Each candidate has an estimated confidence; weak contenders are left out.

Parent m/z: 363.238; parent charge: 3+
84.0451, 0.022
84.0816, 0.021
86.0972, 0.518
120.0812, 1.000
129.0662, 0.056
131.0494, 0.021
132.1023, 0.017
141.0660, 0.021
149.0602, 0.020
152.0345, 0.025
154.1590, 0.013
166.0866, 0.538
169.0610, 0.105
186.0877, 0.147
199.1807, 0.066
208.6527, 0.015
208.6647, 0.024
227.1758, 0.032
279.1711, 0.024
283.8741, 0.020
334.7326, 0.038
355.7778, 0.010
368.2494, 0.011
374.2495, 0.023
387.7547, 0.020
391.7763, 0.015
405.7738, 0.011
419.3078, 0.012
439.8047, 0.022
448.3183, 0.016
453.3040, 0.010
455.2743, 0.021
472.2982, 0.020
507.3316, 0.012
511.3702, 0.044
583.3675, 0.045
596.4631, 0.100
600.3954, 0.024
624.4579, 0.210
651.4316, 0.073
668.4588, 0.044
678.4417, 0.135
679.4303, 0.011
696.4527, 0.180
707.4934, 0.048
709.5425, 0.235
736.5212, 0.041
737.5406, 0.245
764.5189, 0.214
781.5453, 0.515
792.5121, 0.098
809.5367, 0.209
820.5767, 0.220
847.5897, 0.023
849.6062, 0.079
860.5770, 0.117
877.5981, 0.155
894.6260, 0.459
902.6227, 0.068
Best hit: GQIRKLLLF - 0.99
PTMs: none | Elemental formula: C52H90N14O11 | Monoisotopic mass: 1086.6913 Da | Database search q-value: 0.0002 | Species: Homo sapiens | Observed mass: 1086.692 Da | Stretches of unproven order: G1-Q2, I3-R4
Matched peaks:
y1 +F 166.0866
y2 +L 279.1711
y7 902.6227
b2 +GQ 186.0877
b4 +IR 455.2743
b5 +K 583.3675
b6 +L 696.4527
b7 +L 809.5367
y8-NH3^2+ 507.3316
b2-NH3 169.0610
b6-H2O 678.4417
b6-NH3 679.4303
b7-NH3 792.5121
b8-NH3^2+ 453.3040
a6 668.4588
a7 781.5453
LL-CO internal 199.1807
LL internal 227.1758
IRKL internal 511.3702
immonium Q-NH3 84.0451
immonium K-NH3 84.0816
immonium L/I 86.0972
immonium F 120.0812

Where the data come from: The analysed material came from Homo sapiens. The samples were not digested with a protease. MS used: Q Exactive HF.